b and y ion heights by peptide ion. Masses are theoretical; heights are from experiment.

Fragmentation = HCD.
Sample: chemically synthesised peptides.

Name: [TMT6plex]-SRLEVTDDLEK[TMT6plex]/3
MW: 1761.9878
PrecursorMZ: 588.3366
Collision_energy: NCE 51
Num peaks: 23
237.155 64 b2++
253.163 5 y2++
293.697 9 b3++
317.202 29 b1
358.219 79 b4++
367.218 2 y4++
376.276 100 y1
407.753 5 b5++
458.277 12 b6++
473.303 23 b2
505.318 71 y2
515.790 57 b7++
573.304 57 b8++
586.387 7 b3
618.402 30 y3
715.430 30 b4
733.429 16 y4
814.498 5 b5
848.456 7 y5
915.546 5 b6
949.504 5 y6
1030.573 27 b7
1145.600 32 b8

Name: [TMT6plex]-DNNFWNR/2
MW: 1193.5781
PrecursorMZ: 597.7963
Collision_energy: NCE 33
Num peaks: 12
175.119 79 y1
289.162 11 y2
345.197 50 b1
459.240 17 b2
475.241 11 y3
573.283 71 b3
622.310 12 y4
720.351 100 b4
736.353 11 y5
850.395 56 y6
906.431 27 b5
1020.474 26 b6

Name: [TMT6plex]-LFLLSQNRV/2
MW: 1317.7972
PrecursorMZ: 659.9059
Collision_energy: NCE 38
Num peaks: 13
274.187 6 y2
343.254 100 b1
388.230 7 y3
490.323 53 b2
516.289 5 y4
601.366 33 b8++
603.321 18 y5
603.407 84 b3
803.523 24 b5
829.489 25 y7
931.581 13 b6
976.557 65 y8
1045.624 9 b7

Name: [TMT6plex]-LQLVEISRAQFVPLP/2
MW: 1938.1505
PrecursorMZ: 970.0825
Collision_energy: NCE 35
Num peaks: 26
116.071 18 y1
229.155 9 y2
326.207 16 y3
343.254 51 b1
471.313 54 b2
584.397 33 b3
584.866 11 b8++
620.385 4 b9++
683.465 24 b4
684.414 45 b10++
757.948 100 b11++
807.482 88 b12++
812.508 36 b5
856.009 38 b13++
912.551 45 b14++
925.592 20 b6
1012.624 8 b7
1014.573 5 y9
1127.657 14 y10
1256.700 16 y11
1355.768 20 y12
1367.821 4 b10
1468.852 14 y13
1514.889 7 b11
1596.911 18 y14
1613.958 16 b12

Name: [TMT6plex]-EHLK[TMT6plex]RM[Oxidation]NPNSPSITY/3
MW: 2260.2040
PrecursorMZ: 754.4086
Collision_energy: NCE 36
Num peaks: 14
182.081 81 y1
283.129 100 y2
359.213 16 b1
396.213 2 y3
483.810 5 b4++
496.272 8 b2
561.861 4 b5++
580.298 8 y5
609.356 6 b3
692.400 8 b7++
797.948 8 b9++
841.464 11 b10++
933.506 32 b12++
990.048 8 b13++

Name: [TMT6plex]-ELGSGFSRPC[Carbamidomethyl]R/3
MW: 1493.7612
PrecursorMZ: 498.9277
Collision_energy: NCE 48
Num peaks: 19
175.119 71 y1
216.605 6 y3++
294.655 2 y4++
335.150 15 y2
338.171 4 y5++
359.213 100 b1
411.706 1 y6++
432.202 68 y3
440.216 3 y7++
472.297 31 b2
483.732 2 y8++
512.243 7 y9++
529.318 35 b3
568.785 7 y10++
616.350 19 b4
660.832 1 b10++
673.372 22 b5
820.440 3 b6
1023.479 1 y9

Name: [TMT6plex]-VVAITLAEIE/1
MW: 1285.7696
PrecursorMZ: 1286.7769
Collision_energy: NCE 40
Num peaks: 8
261.145 1 y2
329.239 89 b1
428.307 88 b2
499.344 100 b3
612.428 29 b4
713.476 17 b5
826.560 3 b6
897.597 2 b7

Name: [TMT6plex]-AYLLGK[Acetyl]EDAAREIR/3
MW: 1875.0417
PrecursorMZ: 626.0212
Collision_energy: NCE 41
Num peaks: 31
175.119 80 y1
287.177 2 y4++
288.203 100 y2
301.207 45 b1
322.696 5 y5++
358.214 98 y6++
415.728 18 y7++
417.246 18 y3
459.287 2 b6++
464.271 95 b2
480.249 4 y8++
565.302 3 y9++
577.355 96 b3
593.812 10 y10++
644.384 5 y5
650.354 11 y11++
690.439 38 b4
706.896 9 y12++
715.421 16 y6
730.409 17 b11++
747.460 24 b5
788.428 15 y13++
794.930 16 b12++
830.448 4 y7
851.472 3 b13++
917.566 6 b6
959.490 2 y8
1046.608 4 b7
1161.635 10 b8
1186.617 5 y10
1299.702 2 y11

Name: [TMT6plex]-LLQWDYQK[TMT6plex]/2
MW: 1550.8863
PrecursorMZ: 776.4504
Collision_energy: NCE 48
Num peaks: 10
343.254 100 b1
376.276 24 y1
456.338 34 b2
504.334 9 y2
584.397 17 b3
667.398 11 y3
770.476 1 b4
782.425 4 y4
885.503 9 b5
968.504 2 y5

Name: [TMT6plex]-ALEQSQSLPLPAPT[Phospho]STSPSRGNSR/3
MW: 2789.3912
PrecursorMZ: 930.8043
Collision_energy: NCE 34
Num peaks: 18
175.119 31 y1
262.151 9 y2
301.207 50 b1
387.204 22 y7++
414.291 42 b2
430.720 14 y8++
433.215 22 y4
481.244 13 y9++
524.760 79 y10++
543.334 60 b3
671.393 52 b4
747.838 12 y14++
758.425 41 b5
886.483 56 b6
973.515 100 b7
1048.513 9 y10
1086.599 83 b8
1296.736 24 b10

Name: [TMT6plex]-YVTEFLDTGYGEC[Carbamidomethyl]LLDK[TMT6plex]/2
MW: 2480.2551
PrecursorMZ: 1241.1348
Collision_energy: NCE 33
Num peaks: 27
376.276 100 y1
393.234 44 b1
491.303 25 y2
492.302 41 b2
593.350 17 b3
604.387 15 y3
717.471 7 y4
722.392 37 b4
869.461 27 b5
877.501 11 y5
982.545 17 b6
1006.544 3 y6
1063.566 14 y7
1097.572 34 b7
1198.619 8 b8
1226.629 6 y8
1255.641 5 b9
1283.650 10 y9
1384.698 18 y10
1418.704 5 b10
1475.726 1 b11
1499.725 9 y11
1604.768 2 b12
1612.809 4 y12
1759.877 3 y13
1989.968 1 y15
1990.967 1 b15

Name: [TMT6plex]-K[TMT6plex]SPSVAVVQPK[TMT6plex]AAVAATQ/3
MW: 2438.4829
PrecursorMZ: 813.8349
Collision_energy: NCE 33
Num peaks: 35
147.076 25 y1
248.124 33 y2
294.218 1 b1++
319.161 4 y3
337.734 3 b2++
386.260 2 b3++
390.198 3 y4
429.776 9 b4++
479.310 23 b5++
489.267 1 y5
514.829 92 b6++
543.329 2 y9++
564.363 100 b7++
587.428 7 b1
613.897 67 b8++
674.460 5 b2
677.927 52 b9++
726.453 2 b10++
858.545 2 b4
905.082 6 b11++
940.600 9 b12++
957.613 4 b5
976.119 14 b13++
988.599 2 y8
1025.653 14 b14++
1028.651 8 b6
1061.172 15 b15++
1085.652 28 y9
1096.690 12 b16++
1127.719 8 b7
1147.214 5 b17++
1213.710 5 y10
1226.787 8 b8
1312.779 4 y11
1354.846 6 b9

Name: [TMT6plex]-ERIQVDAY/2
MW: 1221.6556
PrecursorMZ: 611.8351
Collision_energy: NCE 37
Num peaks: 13
182.081 18 y1
253.118 4 y2
359.213 3 b1
378.732 9 b4++
485.780 100 b6++
515.314 4 b2
521.298 7 b7++
628.398 6 b3
756.457 4 b4
855.525 2 b5
864.457 3 y7
970.552 16 b6
1041.589 2 b7